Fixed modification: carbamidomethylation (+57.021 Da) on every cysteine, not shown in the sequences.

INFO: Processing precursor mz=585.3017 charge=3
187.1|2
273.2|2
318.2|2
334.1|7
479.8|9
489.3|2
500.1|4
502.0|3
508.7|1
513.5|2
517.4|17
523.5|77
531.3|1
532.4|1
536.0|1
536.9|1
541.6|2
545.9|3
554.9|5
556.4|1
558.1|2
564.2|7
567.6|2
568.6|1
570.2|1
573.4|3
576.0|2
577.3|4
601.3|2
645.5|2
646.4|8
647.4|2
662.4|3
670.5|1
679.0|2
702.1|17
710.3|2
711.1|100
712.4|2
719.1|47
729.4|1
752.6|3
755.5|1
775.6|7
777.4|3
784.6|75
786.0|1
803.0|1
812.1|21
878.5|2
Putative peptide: SVM[Oxidation]PGLKM[Oxidation]TMDKTGLL
Certainty: very strong, 98%
Runners-up: none found
Modified residues: oxidation on M3 and oxidation on M8; Bonds covered: 7 of 15; Protein match: Inter-alpha-trypsin inhibitor heavy chain H4 (ITIH4, Q14624); Neutral mass: 1752.883 Da; Stretches of unproven order: S1-V2, G5-L6, K7-T9, D11-L15
Fragment ions: 646.4 (y6+), 777.4 (y7+), 577.3 (y10++), 662.4 (y12++), 711.1 (y13++), 784.6 (y14++), 523.5 (y14+++), 187.1 (b2+), 334.1 (b3+), 554.9 (b10++), 812.1 (b15++), 702.1 (y13-H2O++), 775.6 (y14-H2O++), 517.4 (y14-H2O+++), 545.9 (b10-H2O++), 573.4 (a6+), 647.4 (y6+ isotope)

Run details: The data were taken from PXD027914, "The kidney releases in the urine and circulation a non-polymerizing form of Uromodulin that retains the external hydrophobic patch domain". The biological material was derived from Homo sapiens. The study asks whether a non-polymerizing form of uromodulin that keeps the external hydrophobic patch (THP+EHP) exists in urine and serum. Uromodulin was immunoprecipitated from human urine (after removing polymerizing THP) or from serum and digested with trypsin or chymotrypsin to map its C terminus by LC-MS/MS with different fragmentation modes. Enzyme: chymotrypsin. The peptide ions were fragmented by CID. Fragment masses are of low resolution, good to about 0.5 m/z.